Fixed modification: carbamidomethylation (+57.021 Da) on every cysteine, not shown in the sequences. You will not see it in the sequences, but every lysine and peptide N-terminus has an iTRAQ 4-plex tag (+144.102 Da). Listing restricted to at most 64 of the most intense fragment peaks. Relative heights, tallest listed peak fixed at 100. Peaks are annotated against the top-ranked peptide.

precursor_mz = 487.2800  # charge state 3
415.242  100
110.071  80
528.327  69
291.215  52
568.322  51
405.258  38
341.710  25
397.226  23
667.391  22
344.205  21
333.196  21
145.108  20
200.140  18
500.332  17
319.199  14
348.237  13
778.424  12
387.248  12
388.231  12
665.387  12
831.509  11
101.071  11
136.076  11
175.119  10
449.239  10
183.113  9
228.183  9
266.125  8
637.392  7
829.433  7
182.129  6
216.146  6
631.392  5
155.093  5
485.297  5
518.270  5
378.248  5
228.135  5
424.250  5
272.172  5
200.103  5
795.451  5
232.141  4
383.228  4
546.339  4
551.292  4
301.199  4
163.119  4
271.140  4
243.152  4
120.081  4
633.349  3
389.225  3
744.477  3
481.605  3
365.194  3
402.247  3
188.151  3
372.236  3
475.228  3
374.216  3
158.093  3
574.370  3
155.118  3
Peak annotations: {"y1 +K": 291.22, "y2 +N": 405.26, "y3 +Y": 568.32, "y4 +V": 667.39, "y5 +Q": 795.45, "b1 +A": 216.15, "b2 +Q": 344.21, "b3 +A": 415.24, "b4 +L": 528.33, "b5 +H": 665.39, "b5^2+": 333.20, "b6^2+ +Q": 397.23, "y2-NH3": 388.23, "y3-NH3": 551.29, "y5-NH3": 778.42, "a1": 188.15, "a3": 387.25, "a4": 500.33, "a5": 637.39, "parent-NH3^3+": 481.61, "QA internal": 200.10, "QV-CO internal": 200.14, "QV internal": 228.14, "HQ internal": 266.13, "HQV internal": 365.19, "imm(Q)": 101.07, "imm(H)": 110.07, "imm(Y)": 136.08, "intact tag": 145.11}
Best match: AQALHQVYNK
Confidence: almost certain
PTMs: only the fixed ones
Chemical formula: C60[13C]6H106N18[15N]2O17
Monoisotopic mass: 1458.8187 Da
Precursor mass error: -0.3 ppm
Backbone bonds with an ion: 9 of 9
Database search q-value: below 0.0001
Taxon: Mus musculus

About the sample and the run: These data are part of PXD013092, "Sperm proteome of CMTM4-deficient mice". Species of origin: Mus musculus. Sample conditions: material: sperm; itraq mix: Cmtm4 knockout and wild type. Proteins were digested with trypsin. For these measurements the instrument was Q Exactive.